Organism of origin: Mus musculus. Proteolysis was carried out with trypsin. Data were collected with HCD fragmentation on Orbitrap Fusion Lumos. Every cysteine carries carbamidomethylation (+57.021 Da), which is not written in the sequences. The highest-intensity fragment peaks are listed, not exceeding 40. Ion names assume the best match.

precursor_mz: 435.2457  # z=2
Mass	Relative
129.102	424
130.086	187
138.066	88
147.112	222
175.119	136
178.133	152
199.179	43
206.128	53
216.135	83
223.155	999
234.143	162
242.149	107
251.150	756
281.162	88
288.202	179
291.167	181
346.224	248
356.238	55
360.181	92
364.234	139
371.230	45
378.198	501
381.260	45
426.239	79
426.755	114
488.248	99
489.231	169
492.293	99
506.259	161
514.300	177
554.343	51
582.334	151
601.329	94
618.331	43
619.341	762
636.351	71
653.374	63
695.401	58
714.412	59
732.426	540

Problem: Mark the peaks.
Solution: y1-H2O at 129.102 | y1-NH3 at 130.086 | y1 at 147.112 | y2-H2O at 216.135 | a2 at 223.155 | y2 at 234.143 | int. LQ at 242.149 | b2 at 251.150 | b5-H2O++ at 281.162 | y3 at 291.167 | b3-H2O at 346.224 | b3 at 364.234 | y4 at 378.198 | precursor-H2O++ at 426.239 | y5-H2O at 488.248 | y5-NH3 at 489.231 | b4 at 492.293 | y5 at 506.259 | y6-H2O at 601.329 | b6-H2O at 618.331 | y6 at 619.341 | b6 at 636.351 | y7-H2O at 714.412 | y7 at 732.426

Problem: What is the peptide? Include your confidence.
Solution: HLLQSGSK, near certain, 99%

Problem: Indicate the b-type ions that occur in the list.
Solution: b2, b3, b4 and b6.

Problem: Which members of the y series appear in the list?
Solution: y1, y2, y3, y4, y5, y6 and y7.

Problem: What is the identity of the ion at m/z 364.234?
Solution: Identity of m/z 364.234: b3 - the first 3 residues (HLL), charge 1+.